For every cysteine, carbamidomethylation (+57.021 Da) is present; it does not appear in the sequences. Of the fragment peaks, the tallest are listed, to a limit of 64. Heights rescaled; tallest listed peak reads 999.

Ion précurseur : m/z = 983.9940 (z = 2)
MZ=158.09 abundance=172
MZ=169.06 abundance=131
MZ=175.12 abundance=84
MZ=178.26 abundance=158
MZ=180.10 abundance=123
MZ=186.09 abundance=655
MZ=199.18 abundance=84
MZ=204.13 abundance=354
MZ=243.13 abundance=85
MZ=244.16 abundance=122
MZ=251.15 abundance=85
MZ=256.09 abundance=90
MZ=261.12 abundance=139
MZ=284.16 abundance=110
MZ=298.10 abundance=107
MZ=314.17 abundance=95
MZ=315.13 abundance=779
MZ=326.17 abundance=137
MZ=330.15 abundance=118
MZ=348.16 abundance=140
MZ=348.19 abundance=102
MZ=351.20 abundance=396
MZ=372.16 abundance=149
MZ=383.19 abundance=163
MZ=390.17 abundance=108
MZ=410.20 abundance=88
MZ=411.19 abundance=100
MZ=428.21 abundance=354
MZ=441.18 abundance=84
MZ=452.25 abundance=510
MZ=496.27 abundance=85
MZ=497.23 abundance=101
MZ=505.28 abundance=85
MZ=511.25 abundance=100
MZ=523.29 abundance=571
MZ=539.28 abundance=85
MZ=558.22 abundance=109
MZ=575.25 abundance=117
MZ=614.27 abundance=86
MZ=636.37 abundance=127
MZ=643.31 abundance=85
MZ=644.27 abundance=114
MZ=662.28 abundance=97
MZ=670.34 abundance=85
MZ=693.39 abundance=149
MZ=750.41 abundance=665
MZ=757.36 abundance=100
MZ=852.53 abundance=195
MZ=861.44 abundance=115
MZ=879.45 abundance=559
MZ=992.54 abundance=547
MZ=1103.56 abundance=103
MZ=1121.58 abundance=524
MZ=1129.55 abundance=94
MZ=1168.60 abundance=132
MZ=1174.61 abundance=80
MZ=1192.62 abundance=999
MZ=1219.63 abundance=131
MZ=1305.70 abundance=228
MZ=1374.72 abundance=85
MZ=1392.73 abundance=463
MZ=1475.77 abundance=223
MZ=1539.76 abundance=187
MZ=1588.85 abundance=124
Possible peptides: {"NAELM[Oxidation]SLAEIEGGIATFGK": 0.99}
PTMs: oxidation on M5; Calculated mass: 1965.9717 Da; Precursor mass error: +0.9 ppm; Explained intensity: 82%; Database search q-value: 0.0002; Measured neutral mass: 1965.973 Da; Order not shown by the fragments: N1-A2, G18-K19
Assignments: y2 204.13 | y3 351.20 | y4 452.25 | y5 523.29 | y6 636.37 | y7 693.39 | y8 750.41 | y9 879.45 | y10 992.54 | y11 1121.58 | y12 1192.62 | y13 1305.70 | y14 1392.73 | y15 1539.76 | b2 186.09 | b3 315.13 | b4 428.21 | b5 575.25 | b6 662.28 | y5-H2O 505.28 | y9-H2O 861.44 | y11-H2O 1103.56 | y12-H2O 1174.61 | y14-H2O 1374.72 | y15-CH4SO 1475.77 | y16-CH4SO 1588.85 | b2-NH3 169.06 | b3-NH3 298.10 | b4-H2O 410.20 | b4-NH3 411.19 | b5-CH4SO 511.25 | b5-NH3 558.22 | b6-H2O 644.27 | b7-H2O 757.36 | a2 158.09 | internal-EL 243.13 | internal-LM[Oxidation] 261.12 | internal-AEL 314.17 | internal-LM[Oxidation]S-H2O 330.15 | internal-LM[Oxidation]S 348.16 | internal-ELM[Oxidation]-H2O 372.16 | internal-ELM[Oxidation] 390.17

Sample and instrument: For digestion, trypsin was used. The fragmentation method was HCD, and the measurements were made on Orbitrap Fusion Lumos.